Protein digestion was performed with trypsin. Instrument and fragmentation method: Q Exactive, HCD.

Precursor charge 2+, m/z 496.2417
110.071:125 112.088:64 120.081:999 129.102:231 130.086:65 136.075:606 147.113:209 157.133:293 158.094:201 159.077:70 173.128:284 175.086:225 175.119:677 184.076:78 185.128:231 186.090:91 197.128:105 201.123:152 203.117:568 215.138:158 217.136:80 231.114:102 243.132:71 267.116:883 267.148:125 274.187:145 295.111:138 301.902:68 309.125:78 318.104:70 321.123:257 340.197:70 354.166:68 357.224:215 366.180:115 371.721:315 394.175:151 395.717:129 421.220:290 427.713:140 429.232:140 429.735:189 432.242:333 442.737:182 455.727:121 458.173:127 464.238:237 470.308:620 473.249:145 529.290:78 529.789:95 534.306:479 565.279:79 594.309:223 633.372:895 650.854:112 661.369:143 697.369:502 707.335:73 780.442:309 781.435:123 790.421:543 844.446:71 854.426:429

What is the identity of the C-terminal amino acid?
R (arginine).

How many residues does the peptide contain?
Length: 7 residues.

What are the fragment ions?
112.088 immonium R-NH3 | 120.081 immonium F | 136.075 immonium Y | 158.094 y1-NH3 | 175.119 y1 | 231.114 b2-CH4SO | 267.116 a2 | 274.187 y2 | 295.111 b2 | 357.224 y3-CH4SO | 394.175 b3-CH4SO | 421.220 y3 | 458.173 b3 | 464.238 precursor-CH4SO++ | 470.308 y4-CH4SO | 534.306 y4 | 633.372 y5-CH4SO | 697.369 y5 | 780.442 y6-CH4SO

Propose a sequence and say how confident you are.
M(ox)FYLM(ox)VR
How sure: 99%

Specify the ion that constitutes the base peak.
It is immonium F at m/z 120.081: the immonium ion of phenylalanine.

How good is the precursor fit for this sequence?
Theory gives m/z 496.2406; the error is then +2.2 ppm.

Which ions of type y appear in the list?
y1, y2, y3, y4 and y5.